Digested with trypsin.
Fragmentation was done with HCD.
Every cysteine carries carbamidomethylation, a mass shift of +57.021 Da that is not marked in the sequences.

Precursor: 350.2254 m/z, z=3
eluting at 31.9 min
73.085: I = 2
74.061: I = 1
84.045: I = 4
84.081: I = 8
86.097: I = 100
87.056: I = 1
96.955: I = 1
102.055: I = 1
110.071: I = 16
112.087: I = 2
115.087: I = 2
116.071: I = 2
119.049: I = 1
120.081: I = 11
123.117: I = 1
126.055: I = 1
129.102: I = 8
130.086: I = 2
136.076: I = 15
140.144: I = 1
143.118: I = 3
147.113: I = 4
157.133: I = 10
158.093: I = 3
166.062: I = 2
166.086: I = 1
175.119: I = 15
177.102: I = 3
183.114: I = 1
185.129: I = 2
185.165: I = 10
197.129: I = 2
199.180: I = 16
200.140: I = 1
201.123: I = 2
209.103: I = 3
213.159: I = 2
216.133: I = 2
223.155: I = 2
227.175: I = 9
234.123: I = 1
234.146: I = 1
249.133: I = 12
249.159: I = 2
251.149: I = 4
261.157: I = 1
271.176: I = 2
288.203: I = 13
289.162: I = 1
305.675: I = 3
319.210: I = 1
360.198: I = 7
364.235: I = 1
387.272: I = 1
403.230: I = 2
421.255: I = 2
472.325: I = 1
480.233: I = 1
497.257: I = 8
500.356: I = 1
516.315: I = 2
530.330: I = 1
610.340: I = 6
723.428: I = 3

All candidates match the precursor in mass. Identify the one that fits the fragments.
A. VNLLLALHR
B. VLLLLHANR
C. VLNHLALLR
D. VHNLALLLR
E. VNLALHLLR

B, which is VLLLLHANR.

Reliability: very strong, 99%
Peaks accounted for:
175.119 y1
289.162 y2
360.198 y3
497.257 y4
249.133 y4²⁺
610.340 y5
305.675 y5²⁺
723.428 y6
213.159 b2
158.093 y1-NH3
480.233 y4-NH3
185.165 a2
199.180 internal LL-CO
209.103 internal HA
223.155 internal LH-CO
227.175 internal LL
251.149 internal LH
364.235 internal LLH
86.097 imm(L/I)
87.056 imm(N)
110.071 imm(H)
112.087 imm(R-NH3)